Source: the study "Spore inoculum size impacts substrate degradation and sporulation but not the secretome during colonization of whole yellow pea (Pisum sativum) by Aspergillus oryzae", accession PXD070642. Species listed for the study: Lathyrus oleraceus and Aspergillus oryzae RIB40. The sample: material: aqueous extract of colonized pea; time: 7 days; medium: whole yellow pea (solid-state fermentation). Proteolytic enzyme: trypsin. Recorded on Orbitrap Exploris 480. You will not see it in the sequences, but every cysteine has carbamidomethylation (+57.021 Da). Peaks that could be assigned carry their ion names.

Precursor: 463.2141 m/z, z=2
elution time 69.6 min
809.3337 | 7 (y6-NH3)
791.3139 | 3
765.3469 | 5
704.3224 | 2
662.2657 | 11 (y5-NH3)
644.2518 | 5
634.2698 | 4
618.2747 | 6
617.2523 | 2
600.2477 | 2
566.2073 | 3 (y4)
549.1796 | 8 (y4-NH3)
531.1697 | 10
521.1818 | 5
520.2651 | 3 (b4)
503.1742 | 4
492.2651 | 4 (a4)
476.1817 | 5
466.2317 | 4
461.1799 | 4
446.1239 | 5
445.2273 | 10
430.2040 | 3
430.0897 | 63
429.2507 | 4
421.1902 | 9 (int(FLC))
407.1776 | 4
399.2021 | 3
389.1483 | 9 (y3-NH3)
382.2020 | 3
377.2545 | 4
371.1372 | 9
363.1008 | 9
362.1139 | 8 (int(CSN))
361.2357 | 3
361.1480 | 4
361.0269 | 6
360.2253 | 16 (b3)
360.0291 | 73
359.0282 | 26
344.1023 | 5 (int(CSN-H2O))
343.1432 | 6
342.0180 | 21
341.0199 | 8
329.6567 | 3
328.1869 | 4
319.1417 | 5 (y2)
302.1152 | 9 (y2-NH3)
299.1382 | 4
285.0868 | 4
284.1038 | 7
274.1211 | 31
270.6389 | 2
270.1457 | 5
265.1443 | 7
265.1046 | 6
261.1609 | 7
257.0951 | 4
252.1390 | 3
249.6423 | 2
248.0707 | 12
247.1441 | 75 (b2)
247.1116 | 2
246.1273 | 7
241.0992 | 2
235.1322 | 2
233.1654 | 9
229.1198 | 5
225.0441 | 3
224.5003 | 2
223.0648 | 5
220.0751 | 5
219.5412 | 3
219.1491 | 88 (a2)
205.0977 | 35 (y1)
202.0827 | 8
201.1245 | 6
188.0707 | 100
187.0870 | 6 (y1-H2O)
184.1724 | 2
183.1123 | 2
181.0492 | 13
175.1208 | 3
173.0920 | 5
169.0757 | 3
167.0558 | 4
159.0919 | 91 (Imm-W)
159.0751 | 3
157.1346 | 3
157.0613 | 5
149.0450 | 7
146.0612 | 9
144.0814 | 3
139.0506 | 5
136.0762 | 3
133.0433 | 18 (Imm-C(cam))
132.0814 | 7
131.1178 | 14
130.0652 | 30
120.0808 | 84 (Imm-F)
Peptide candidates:
- VFLCSNW: fairly high
PTMs: only the fixed ones
Elemental formula: C43H60N10O11S
Calculated monoisotopic mass: 924.4164 Da
Mass error: -2.9 ppm
Cleavages seen: 5 of 6
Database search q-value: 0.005
Cleavage: one end was not made by the enzyme